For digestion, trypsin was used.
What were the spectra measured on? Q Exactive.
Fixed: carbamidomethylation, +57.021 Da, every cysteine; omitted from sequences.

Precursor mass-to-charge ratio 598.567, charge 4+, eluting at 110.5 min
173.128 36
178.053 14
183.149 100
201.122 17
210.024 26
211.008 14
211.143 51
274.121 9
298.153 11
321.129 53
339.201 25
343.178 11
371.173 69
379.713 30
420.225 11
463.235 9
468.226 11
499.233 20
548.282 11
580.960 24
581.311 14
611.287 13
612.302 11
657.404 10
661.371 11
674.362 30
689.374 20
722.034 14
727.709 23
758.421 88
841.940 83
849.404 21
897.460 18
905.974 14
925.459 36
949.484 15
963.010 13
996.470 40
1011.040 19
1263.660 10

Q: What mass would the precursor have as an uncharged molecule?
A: 2390.239 Da, from (m/z − 1.00728) × 4.

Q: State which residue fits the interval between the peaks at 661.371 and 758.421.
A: Between the peaks lies a gap of 97.050, matching proline (P), for which the residue mass is 97.053.

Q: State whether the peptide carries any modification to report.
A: No, none to report.

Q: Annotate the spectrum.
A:
- 420.225: y3 +CLK
- 548.282: y4 +Q
- 661.371: y5 +L
- 758.421: y6 +P
- 379.713: y6^2+
- 841.940: y13^2+
- 905.974: y14^2+ +Q
- 1011.040: y16^2+ +PL
- 674.362: y16^3+
- 727.709: y17^3+ +C
- 211.143: b2 +PL
- 371.173: b3 +C
- 468.226: b4 +P
- 581.311: b5 +L
- 897.460: y14-NH3^2+
- 183.149: a2
- 343.178: a3
- 274.121: int. LC
- 339.201: int. PLQ
- 499.233: int. CPLQ
- 611.287: int. PQNRD

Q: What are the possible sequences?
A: PLCPLQPQNRDWKPLQCLK, probability 0.99